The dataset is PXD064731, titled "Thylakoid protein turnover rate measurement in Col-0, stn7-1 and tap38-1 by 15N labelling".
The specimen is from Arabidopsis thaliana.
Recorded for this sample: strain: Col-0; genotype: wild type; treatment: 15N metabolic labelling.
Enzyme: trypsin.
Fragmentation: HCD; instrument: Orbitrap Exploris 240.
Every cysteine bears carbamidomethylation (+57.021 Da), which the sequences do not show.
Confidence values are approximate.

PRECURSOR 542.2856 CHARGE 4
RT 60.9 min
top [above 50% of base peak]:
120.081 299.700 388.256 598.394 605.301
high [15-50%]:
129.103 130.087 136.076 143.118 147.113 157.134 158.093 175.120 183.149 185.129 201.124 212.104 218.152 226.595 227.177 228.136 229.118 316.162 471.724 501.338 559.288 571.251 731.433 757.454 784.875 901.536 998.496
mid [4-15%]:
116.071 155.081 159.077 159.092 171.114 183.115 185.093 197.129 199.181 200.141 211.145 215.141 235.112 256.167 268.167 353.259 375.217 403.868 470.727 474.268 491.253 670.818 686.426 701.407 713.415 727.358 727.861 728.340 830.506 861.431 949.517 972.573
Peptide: LDFEDKLHPGGPFDPLGLAK 0.99
Chemical formula: C101H152N24O29
Explained intensity: 63%
Backbone bonds with an ion: 10 of 19
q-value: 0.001
Peptide ends: one end was not made by the enzyme
Order not fixed by the main ion series: L1-D2, F3-L7, P9-G11, P12-F13, G17-L18
Fragment annotation:
Imm-F	120.08
y6^2+	299.70
y4	388.26
y6	598.39
b11^2+	605.30
b14^2+	784.88
y1-18	129.10
internal PGGPFD	571.25
y5	501.34
y2	218.15
b2	229.12
internal LG-28	143.12
internal PL-28	183.15
b8	998.50
y1	147.11
a2	201.12
internal LA	185.13
internal LA-28	157.13
internal PGG	212.10
y1-17	130.09
internal LG	171.11
internal PL	211.15
b13^2+ iso1	727.86
internal PLG	268.17
internal PG	155.08
b13^2+	727.36
b7	861.43
y7	713.42
b11^3+	403.87
y2-18	200.14